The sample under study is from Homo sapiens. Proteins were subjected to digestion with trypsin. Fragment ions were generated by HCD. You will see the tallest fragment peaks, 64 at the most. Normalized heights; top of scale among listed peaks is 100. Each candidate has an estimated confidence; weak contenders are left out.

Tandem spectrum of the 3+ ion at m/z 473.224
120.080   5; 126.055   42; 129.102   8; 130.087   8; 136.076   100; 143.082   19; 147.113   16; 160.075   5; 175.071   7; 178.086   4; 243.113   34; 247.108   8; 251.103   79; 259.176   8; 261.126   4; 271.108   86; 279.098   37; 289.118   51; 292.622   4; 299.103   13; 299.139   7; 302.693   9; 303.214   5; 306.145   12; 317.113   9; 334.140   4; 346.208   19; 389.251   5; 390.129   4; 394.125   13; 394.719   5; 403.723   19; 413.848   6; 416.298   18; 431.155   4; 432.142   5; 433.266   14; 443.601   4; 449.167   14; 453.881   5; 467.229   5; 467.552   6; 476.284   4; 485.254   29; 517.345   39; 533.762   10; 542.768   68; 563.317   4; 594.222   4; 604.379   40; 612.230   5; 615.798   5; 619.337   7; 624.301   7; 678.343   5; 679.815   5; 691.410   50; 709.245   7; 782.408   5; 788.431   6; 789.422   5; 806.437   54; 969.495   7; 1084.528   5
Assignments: 147.113 is y1, 303.214 is y2, 416.298 is y3, 517.345 is y4, 259.176 is y4^2, 604.379 is y5, 302.693 is y5^2, 691.410 is y6, 346.208 is y6^2, 806.437 is y7, 403.723 is y7^2, 969.495 is y8, 485.254 is y8^2, 1084.528 is y9, 542.768 is y9^2, 624.301 is y10^2, 334.140 is b2, 449.167 is b3, 612.230 is b4, 129.102 is y1-H2O, 130.087 is y1-NH3, 788.431 is y7-H2O, 394.719 is y7-H2O^2, 533.762 is y9-H2O^2, 317.113 is b2-NH3, 431.155 is b3-H2O, 432.142 is b3-NH3, 594.222 is b4-H2O, 709.245 is b5-H2O, 143.082 is a1, 306.145 is a2, 467.552 is precursor-NH3^3, 175.071 is internal SS, 251.103 is internal YD-CO, 279.098 is internal YD, 394.125 is internal DYD, 136.076 is immonium Y
Best match: [Acetyl]-QYDYDSSTIRK, almost certain, 99%
Molecular formula: C61H92N16O23
Calculated monoisotopic mass: 1416.6521 Da
Share of listed intensity explained: 69%
Species: Homo sapiens
Neutral mass: 1416.650 Da